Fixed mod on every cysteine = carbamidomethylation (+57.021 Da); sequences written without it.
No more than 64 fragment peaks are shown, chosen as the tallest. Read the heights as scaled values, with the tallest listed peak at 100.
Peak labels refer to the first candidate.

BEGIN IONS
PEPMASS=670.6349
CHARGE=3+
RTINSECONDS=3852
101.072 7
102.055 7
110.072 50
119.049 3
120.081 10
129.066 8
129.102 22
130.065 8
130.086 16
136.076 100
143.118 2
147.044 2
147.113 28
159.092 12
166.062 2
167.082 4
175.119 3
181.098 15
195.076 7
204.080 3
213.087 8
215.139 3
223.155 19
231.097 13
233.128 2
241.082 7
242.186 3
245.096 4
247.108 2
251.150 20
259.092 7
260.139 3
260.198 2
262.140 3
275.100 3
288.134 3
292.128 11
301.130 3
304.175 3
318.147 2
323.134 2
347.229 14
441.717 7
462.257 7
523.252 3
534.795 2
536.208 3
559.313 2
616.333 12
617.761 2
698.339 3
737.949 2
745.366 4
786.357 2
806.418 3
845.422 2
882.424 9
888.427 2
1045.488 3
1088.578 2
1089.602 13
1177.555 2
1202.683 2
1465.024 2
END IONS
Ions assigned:
147.113: y1 +K
260.198: y2 +L
347.229: y3 +S
462.257: y4 +N[Deamidated]
559.313: y5 +P
616.333: y6 +G
745.366: y7 +E
882.424: y8 +H
441.717: y8++
1045.488: y9 +Y
523.252: y9++
259.092: b2 +EE
129.102: y1-H2O
130.086: y1-NH3
242.186: y2-H2O
786.357: y13-NH3++
241.082: b2-H2O
102.055: a1
231.097: a2
213.087: int(PN[Deamidated])
260.139: int(TW-CO)
288.134: int(TW)
292.128: int(YQ)
301.130: int(YH)
101.072: immonium Q
110.072: immonium H
136.076: immonium Y
159.092: immonium W
Candidates:
1) EEYQQTWYHEGPN[Deamidated]SLK, probability 0.99
Modified residues: deamidation on N13
Theoretical neutral mass: 2008.8803 Da
Error: +1.3 ppm
Matched intensity: 68%
Bonds covered: 10 of 15
Source protein: U4/U6 small nuclear ribonucleoprotein Prp4 (PRPF4, O43172)
Residues: 160-175
Residues the ladder does not order: Y3-W7

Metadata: organism=Homo sapiens. Protein digestion was performed with trypsin. The data were collected using HCD fragmentation.